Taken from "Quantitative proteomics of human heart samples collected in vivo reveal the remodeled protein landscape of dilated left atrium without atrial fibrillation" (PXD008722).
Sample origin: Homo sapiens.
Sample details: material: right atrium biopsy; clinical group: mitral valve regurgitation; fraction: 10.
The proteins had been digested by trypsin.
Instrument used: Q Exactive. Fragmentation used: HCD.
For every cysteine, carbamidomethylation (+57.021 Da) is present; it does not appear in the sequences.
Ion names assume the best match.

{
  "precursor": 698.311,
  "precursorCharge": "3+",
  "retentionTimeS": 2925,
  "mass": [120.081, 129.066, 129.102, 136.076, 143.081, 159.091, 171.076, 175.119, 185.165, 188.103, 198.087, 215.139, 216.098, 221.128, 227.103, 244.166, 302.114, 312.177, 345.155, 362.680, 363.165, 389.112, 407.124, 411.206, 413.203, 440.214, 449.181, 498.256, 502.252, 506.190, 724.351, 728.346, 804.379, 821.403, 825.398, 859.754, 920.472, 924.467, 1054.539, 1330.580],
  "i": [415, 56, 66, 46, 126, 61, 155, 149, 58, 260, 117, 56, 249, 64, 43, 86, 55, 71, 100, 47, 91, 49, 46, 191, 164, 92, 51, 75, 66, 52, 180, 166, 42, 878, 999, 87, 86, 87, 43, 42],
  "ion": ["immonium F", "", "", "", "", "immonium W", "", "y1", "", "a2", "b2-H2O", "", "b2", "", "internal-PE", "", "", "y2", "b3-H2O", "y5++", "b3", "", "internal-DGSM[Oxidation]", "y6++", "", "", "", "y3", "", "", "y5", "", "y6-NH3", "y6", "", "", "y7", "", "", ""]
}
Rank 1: NTFW[Trp->Kynurenin]DVDGSM[Oxidation]VPPEWHR (confidence 40%) or NTFWDVDGSM[Oxidation]VPPEW[Trp->Kynurenin]HR (confidence 15%)